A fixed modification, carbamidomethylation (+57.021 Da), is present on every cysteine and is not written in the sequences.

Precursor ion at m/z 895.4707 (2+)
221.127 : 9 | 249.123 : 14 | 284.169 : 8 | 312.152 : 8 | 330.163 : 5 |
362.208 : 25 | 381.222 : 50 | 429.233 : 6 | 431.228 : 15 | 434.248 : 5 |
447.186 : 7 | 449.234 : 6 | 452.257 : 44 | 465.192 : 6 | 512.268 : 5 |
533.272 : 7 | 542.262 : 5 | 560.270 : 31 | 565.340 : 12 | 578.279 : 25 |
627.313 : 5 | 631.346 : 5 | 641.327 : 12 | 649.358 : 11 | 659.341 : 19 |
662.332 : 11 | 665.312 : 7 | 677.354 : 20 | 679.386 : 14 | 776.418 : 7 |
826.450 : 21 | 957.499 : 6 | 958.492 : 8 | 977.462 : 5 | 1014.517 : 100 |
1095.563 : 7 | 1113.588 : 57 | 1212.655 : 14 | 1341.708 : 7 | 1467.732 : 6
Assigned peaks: 284.169 [y2] | 381.222 [y3] | 452.257 [y4] | 565.340 [y5] | 679.386 [y6] | 826.450 [y7] | 957.499 [y8] | 1014.517 [y9] | 1113.588 [y10] | 1212.655 [y11] | 1341.708 [y12] | 249.123 [b2] | 362.208 [b3] | 449.234 [b4] | 578.279 [b5] | 677.354 [b6] | 776.418 [b7] | 434.248 [y4-H2O] | 431.228 [b4-H2O] | 560.270 [b5-H2O] | 659.341 [b6-H2O] | 221.127 [a2] | 649.358 [a6] | 312.152 [int(LSE-H2O)] | 330.163 [int(LSE)] | 429.233 [int(LSEV)]
Call: TFLSEVVGMFNIAPHK
P(correct): 0.99
Calculated mass: 1788.9233 Da
Backbone bonds with an ion: 13 of 15
Source protein: Collagen alpha-6(VI) chain (Col6a6, Q8C6K9)
Protein positions: 456-471
Precursor neutral mass: 1788.927 Da
Stretches of unproven order: T1-F2, H15-K16

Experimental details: In terms of species, the sample is from Mus musculus. Sample conditions: material: sperm from caudal epididymis; time: 8 weeks old; multiplexed genotypes: Tmem232 knockout and wild type. The sample was digested using trypsin. The spectra were recorded on timsTOF Pro. Fragments with a clear isotope pattern were recalculated as singly charged ions.